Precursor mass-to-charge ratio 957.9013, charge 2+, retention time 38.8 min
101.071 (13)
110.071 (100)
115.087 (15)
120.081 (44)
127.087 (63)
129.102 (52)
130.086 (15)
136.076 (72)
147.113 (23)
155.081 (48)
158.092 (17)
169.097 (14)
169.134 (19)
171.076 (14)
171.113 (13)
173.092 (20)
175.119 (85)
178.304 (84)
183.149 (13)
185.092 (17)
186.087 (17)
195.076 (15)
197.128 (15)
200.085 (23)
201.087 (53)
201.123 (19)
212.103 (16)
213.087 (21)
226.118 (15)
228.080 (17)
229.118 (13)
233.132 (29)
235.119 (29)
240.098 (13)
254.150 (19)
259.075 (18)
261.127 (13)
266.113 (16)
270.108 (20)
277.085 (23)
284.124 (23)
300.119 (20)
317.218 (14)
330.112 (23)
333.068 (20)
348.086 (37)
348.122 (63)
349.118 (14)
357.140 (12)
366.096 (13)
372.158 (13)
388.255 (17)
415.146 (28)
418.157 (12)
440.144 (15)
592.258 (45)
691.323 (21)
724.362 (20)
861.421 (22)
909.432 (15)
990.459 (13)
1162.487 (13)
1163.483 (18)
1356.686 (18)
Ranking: {"GPGDTSNFDDYEEEALR": 0.90}
Elemental formula: C80H115N21O34
Precursor error: -1.8 ppm
Explained intensity: 24%
Identified fragments:
101.071 (13) [unassigned]
110.071 (100) [unassigned]
115.087 (15) [unassigned]
120.081 (44) [F immonium]
127.087 (63) [a2]
129.102 (52) [unassigned]
130.086 (15) [unassigned]
136.076 (72) [Y immonium]
147.113 (23) [unassigned]
155.081 (48) [b2]
158.092 (17) [y1-NH3]
169.097 (14) [unassigned]
169.134 (19) [unassigned]
171.076 (14) [unassigned]
171.113 (13) [unassigned]
173.092 (20) [unassigned]
175.119 (85) [y1]
178.304 (84) [unassigned]
183.149 (13) [unassigned]
185.092 (17) [unassigned]
186.087 (17) [unassigned]
195.076 (15) [unassigned]
197.128 (15) [unassigned]
200.085 (23) [unassigned]
201.087 (53) [unassigned]
201.123 (19) [unassigned]
212.103 (16) [b3]
213.087 (21) [unassigned]
226.118 (15) [unassigned]
228.080 (17) [unassigned]
229.118 (13) [unassigned]
233.132 (29) [unassigned]
235.119 (29) [unassigned]
240.098 (13) [unassigned]
254.150 (19) [unassigned]
259.075 (18) [unassigned]
261.127 (13) [unassigned]
266.113 (16) [unassigned]
270.108 (20) [PGD internal]
277.085 (23) [unassigned]
284.124 (23) [unassigned]
300.119 (20) [unassigned]
317.218 (14) [unassigned]
330.112 (23) [unassigned]
333.068 (20) [unassigned]
348.086 (37) [unassigned]
348.122 (63) [unassigned]
349.118 (14) [unassigned]
357.140 (12) [unassigned]
366.096 (13) [unassigned]
372.158 (13) [unassigned]
388.255 (17) [unassigned]
415.146 (28) [unassigned]
418.157 (12) [DTSN internal]
440.144 (15) [unassigned]
592.258 (45) [unassigned]
691.323 (21) [unassigned]
724.362 (20) [unassigned]
861.421 (22) [unassigned]
909.432 (15) [y7]
990.459 (13) [unassigned]
1162.487 (13) [unassigned]
1163.483 (18) [unassigned]
1356.686 (18) [unassigned]

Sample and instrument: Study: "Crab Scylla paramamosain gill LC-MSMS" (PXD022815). Species: Scylla paramamosain. Digestion enzyme: trypsin. Fragmentation: HCD; instrument: Orbitrap Fusion Lumos.